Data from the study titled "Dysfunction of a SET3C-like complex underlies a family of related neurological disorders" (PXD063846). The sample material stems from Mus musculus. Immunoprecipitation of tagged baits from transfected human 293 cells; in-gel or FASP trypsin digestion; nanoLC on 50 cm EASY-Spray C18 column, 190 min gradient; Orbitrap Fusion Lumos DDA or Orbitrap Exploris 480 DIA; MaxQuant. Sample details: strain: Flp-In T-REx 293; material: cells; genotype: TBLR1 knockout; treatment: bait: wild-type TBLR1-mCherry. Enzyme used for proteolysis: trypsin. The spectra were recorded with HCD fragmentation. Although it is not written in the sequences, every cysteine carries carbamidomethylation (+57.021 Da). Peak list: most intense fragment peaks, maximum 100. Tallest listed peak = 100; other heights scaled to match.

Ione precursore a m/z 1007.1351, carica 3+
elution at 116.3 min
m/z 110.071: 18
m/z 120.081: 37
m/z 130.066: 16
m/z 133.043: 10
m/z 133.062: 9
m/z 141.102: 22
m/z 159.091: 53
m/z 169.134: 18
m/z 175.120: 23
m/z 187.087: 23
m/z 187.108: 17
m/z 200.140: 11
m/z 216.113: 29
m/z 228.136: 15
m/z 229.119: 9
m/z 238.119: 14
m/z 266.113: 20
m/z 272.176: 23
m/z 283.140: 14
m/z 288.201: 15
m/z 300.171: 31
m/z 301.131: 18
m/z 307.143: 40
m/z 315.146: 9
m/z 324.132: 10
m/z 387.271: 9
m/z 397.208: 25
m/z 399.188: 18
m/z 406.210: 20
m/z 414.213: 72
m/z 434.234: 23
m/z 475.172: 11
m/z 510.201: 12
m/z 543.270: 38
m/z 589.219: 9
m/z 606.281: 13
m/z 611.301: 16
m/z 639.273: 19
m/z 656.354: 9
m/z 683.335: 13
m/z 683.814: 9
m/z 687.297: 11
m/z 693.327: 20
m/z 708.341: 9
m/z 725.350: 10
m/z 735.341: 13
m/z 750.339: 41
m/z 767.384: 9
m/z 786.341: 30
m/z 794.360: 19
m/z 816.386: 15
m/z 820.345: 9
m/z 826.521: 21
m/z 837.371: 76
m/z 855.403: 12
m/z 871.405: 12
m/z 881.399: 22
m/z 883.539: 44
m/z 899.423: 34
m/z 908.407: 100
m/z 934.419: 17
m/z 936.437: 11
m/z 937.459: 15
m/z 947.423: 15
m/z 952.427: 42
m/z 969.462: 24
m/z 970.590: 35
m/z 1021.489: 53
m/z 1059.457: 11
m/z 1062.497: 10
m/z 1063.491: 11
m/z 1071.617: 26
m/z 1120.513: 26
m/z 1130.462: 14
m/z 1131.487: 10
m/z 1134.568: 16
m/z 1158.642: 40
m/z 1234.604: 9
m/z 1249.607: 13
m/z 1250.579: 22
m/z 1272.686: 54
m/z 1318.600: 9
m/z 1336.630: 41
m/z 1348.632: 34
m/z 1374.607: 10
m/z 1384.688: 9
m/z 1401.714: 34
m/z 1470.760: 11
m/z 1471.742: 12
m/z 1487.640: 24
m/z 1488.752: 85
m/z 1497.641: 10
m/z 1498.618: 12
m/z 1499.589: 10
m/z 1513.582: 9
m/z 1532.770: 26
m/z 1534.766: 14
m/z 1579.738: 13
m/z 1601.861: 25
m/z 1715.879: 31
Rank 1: none found
Observed mass: 3018.383 Da